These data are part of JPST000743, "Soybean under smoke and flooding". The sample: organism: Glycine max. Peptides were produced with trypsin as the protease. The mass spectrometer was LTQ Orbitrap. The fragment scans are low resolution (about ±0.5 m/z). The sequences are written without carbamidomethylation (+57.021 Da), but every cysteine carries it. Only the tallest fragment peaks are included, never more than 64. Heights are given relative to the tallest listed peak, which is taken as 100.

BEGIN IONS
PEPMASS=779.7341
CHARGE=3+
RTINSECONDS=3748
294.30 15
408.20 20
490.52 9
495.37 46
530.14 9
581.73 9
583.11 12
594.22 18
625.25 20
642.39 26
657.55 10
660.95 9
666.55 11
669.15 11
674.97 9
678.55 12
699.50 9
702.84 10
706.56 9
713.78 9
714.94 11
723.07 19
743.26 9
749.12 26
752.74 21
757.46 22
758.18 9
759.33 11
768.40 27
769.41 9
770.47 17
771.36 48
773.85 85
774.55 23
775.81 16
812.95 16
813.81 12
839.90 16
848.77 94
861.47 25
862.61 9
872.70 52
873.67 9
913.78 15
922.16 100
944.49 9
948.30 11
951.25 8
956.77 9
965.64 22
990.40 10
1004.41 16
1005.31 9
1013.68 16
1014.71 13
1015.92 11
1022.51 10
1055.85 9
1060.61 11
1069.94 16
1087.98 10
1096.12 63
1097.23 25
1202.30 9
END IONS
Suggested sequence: AAANSNLPPPTFSFSQLVSNFK [very likely]
Mods: none
Molecular formula: C107H161N27O32
Intensity explained: 45%
Backbone bonds with an ion: 7 of 21
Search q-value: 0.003
Neutral mass: 2336.180 Da
Peak labels: y2 = 294.30, y3 = 408.20, y4 = 495.37, y5 = 594.22, b7 = 642.39, y12^2 = 702.84, parent-H2O^3 = 773.85, y15^2 = 848.77, b17^2 = 872.70, b18^2 = 922.16, b19^2 = 965.64, b20-H2O^2 = 1013.68, b20^2 = 1022.51, b21^2 = 1096.12